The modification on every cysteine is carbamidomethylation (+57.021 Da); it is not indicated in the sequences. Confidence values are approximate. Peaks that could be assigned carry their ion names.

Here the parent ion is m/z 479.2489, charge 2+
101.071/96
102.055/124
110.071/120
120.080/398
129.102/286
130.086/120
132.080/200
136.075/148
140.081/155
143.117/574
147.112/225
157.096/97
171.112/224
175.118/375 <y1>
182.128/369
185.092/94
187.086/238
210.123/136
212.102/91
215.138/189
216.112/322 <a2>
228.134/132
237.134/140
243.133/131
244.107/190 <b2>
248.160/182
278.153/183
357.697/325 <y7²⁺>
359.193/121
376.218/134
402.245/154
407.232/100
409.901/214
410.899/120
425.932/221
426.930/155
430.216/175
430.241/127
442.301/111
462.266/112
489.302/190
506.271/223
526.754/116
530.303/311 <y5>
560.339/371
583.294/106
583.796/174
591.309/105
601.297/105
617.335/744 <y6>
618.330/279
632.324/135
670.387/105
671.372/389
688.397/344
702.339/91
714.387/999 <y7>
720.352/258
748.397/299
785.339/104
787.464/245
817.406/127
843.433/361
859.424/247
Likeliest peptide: GWPSGNLAR
Conf.: strong
Intensity explained: 23%
Cleavages seen: 4 of 8
Protein match: Nuclear receptor coactivator 3 (NCOA3, Q9Y6Q9)
Position in protein: 1364-1372
Order not fixed by the main ion series: G1-W2, G5-A8
Apparently also in the isolation window: GLVQALQTK (2+), giving y1 147.112, b2 171.112, y2 248.160, y3 376.218, y4 489.302, y5 560.339, y6 688.397, y7 787.464

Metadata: The sample was prepared from Homo sapiens. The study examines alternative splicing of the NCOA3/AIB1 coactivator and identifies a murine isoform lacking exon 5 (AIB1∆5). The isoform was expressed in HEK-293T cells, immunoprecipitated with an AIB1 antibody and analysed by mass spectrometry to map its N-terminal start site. Experimental condition: strain: HEK-293T; material: cells; genotype: transient overexpression of murine AIB1 exon 5 skipped isoform (AIB1∆5); time: 24 h after transfection; treatment: pull-down with anti-AIB1 antibody; extract: AIB1 immunoprecipitate. Protease for the digest: trypsin. Peptides were fragmented with HCD and the spectra were recorded on Orbitrap Fusion Lumos.